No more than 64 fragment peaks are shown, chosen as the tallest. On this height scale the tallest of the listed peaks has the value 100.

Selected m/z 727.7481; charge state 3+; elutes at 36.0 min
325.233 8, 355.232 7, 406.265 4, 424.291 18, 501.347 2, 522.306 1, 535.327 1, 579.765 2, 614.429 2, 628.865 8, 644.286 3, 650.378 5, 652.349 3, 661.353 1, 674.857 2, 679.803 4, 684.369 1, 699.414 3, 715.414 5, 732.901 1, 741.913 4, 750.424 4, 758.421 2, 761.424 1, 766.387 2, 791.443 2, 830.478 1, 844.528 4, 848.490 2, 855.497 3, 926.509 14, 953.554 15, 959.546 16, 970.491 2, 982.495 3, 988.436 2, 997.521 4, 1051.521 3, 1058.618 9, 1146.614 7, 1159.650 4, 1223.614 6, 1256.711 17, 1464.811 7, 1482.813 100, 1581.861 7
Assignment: FQPVKVPEPTVDETIQILK
Est. probability: 99%
PTMs: none
Calculated mass: 2180.2093 Da
Mass error: +6.0 ppm
Organism: Arabidopsis thaliana
Measured neutral mass: 2180.222 Da
Order not fixed by the main ion series: F1-Q2, P3-V4, P7-E8, E13-T14, Q16-K19
Interpreted peaks: 501.35 (y4+), 614.43 (y5+), 844.53 (y7+), 959.55 (y8+), 1058.62 (y9+), 1159.65 (y10+), 1256.71 (y11+), 628.87 (y11++), 1482.81 (y13+), 741.91 (y13++), 1581.86 (y14+), 791.44 (y14++), 855.50 (y15++), 953.55 (y17++), 699.41 (b6+), 684.37 (y12-H2O++), 1464.81 (y13-H2O+), 732.90 (y13-H2O++)

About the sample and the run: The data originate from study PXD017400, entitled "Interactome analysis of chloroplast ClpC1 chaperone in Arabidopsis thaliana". Organism: Arabidopsis thaliana. The sample: material: rosette leaf, StrepTactin affinity eluate. Proteolysis was carried out with trypsin. Analysis was carried out on Q Exactive.